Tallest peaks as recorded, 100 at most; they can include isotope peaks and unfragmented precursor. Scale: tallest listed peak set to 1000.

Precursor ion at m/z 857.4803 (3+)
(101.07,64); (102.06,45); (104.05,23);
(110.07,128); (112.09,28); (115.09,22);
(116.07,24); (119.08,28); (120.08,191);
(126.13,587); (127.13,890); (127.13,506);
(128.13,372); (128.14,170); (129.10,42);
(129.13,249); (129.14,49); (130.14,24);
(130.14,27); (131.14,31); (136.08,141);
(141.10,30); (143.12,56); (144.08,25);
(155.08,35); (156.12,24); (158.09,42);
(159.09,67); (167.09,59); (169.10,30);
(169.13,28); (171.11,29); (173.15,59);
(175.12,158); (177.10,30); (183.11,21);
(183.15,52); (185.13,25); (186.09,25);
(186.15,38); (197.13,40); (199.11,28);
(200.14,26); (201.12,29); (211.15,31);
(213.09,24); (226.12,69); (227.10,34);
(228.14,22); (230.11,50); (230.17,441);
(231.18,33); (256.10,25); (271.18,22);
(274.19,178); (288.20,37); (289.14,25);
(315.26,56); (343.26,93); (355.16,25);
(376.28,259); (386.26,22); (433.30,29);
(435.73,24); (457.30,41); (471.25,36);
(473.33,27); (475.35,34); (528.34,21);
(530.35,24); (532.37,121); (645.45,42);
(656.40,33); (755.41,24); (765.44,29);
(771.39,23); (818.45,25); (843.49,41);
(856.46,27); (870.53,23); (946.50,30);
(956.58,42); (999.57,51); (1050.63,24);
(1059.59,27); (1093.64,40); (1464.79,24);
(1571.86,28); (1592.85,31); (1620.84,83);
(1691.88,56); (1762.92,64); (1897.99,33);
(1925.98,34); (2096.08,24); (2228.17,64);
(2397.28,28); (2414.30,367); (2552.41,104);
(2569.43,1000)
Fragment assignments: 376.28 -> y1 +K[TMT6plex], 475.35 -> y2 +V, 532.37 -> y3 +G, 645.45 -> y4 +I, 1571.86 -> y12, 2228.17 -> y18, 343.26 -> b1 +[TMT6plex]-L, 457.30 -> b2 +N, 528.34 -> b3 +A, 656.40 -> b4 +Q, 870.53 -> b6 +LT, 999.57 -> b7 +E, 1620.84 -> b12, 1691.88 -> b13 +A, 1762.92 -> b14 +A, 1925.98 -> b15 +Y, 2096.08 -> b17 +IG, 315.26 -> a1, 1592.85 -> a12, 1897.99 -> a15, 101.07 -> Q immonium, 102.06 -> E immonium, 136.08 -> Y immonium, 230.17 -> tag ion, 126.13 -> reporter ion, 127.13 -> reporter ion, 127.13 -> reporter ion, 128.13 -> reporter ion, 128.14 -> reporter ion, 129.13 -> reporter ion, 129.14 -> reporter ion, 130.14 -> reporter ion, 130.14 -> reporter ion, 131.14 -> reporter ion, 231.18 -> tag ion M+1
Assignment: [TMT6plex]-LNAQLTELTEQQAAYIGVK[TMT6plex], carrying a sodium ion in place of a proton (+21.982 Da) at an undetermined site
P(correct): 0.90
Species: Cupriavidus necator
Precursor neutral mass: 2569.419 Da

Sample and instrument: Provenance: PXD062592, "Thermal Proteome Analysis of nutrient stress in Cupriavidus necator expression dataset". The origin of the sample is Cupriavidus necator H16. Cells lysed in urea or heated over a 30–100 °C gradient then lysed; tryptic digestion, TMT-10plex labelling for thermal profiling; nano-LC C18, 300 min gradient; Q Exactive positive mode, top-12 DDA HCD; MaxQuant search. The sample: strain: H16; material: cells. Proteins were proteolysed with trypsin. Instrument: Q Exactive. Multiply charged fragments may be listed at their singly charged m/z, since the data were charge-deconvoluted.